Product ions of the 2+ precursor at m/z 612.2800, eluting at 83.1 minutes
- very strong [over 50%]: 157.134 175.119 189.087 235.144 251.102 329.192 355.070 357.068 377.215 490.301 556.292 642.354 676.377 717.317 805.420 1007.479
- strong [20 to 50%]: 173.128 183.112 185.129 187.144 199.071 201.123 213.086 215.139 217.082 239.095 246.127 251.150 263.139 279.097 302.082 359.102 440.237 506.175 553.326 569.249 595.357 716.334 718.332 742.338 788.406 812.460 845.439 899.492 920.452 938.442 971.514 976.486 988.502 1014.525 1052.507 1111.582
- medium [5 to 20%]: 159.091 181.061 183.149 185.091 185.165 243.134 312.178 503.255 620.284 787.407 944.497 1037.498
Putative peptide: DTSDEWITTR, 99%
Molecular formula: C51H78N14O21
Cleavages seen: 7 of 9
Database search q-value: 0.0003
Protein: Beta-ketoacyl-[acyl-carrier-protein] synthase III (fabH, O67185)
Location: 27-36
Protein's organism: Aquifex aeolicus
Residues whose order the peaks leave open: D1-T2
Fragment ions: {"immonium W": 159.091, "y1": 175.119, "a2": 189.087, "b2-H2O": 199.071, "b2": 217.082, "y3": 377.215, "y4": 490.301, "y5": 676.377, "y6-H2O": 787.407, "y6": 805.420, "y7": 920.452, "y8": 1007.479}

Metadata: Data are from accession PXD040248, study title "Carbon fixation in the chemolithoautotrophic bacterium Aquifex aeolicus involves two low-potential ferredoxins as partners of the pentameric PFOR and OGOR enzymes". The specimen is from Aquifex aeolicus. Experimental condition: strain: VF5; material: cells; medium: SME mineral medium with thiosulfate under H2/CO2; time: late exponential phase; extract: total protein extract (5% SDS), S-Trap digestion. Enzyme used for proteolysis: trypsin. Spectra from Q Exactive, fragmentation method HCD.